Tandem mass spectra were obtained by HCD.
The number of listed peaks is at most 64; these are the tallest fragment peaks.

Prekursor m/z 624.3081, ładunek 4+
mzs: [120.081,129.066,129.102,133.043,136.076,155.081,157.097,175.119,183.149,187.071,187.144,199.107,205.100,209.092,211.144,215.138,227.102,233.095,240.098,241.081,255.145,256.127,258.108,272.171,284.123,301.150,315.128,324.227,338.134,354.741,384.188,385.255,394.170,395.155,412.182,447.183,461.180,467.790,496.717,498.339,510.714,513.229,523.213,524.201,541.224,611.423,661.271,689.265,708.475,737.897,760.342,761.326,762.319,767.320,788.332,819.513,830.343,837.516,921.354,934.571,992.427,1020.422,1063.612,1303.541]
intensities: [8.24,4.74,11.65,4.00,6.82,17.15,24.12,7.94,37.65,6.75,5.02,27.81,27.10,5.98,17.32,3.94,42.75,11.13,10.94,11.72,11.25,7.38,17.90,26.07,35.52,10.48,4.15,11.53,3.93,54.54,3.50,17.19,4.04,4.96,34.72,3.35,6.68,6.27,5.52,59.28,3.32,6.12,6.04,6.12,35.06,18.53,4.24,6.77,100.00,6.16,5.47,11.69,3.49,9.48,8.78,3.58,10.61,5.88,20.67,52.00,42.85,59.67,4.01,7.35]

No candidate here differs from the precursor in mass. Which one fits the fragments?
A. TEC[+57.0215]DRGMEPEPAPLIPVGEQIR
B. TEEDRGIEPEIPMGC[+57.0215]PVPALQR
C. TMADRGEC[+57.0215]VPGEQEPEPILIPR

C fits best.

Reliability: high
Ion assignments: Imm-C(cam) (133.04); internal-PG (155.08); y1 (175.12); internal-PI-CO (183.15); internal-AD (187.07); internal-EP-CO (199.11); a2 (205.10); internal-EP-H2O (209.09); internal-PI (211.14); internal-EP (227.10); b2 (233.10); internal-EQ-H2O (240.10); y2-NH3 (255.15); internal-EQ (258.11); y2 (272.17); internal-PGE (284.12); internal-GEQ (315.13); internal-PIL (324.23); y6++ (354.74); y3 (385.26); internal-PGEQ (412.18); b8++ (461.18); y8++ (467.79); y4 (498.34); b9++ (510.71); internal-PGEQE (541.22); y5 (611.42); y6 (708.48); y13++ (737.90); b7 (761.33); y7-H2O (819.51); y7 (837.52); b8 (921.35); y8 (934.57); a9 (992.43); b9 (1020.42); y9 (1063.61); b12 (1303.54)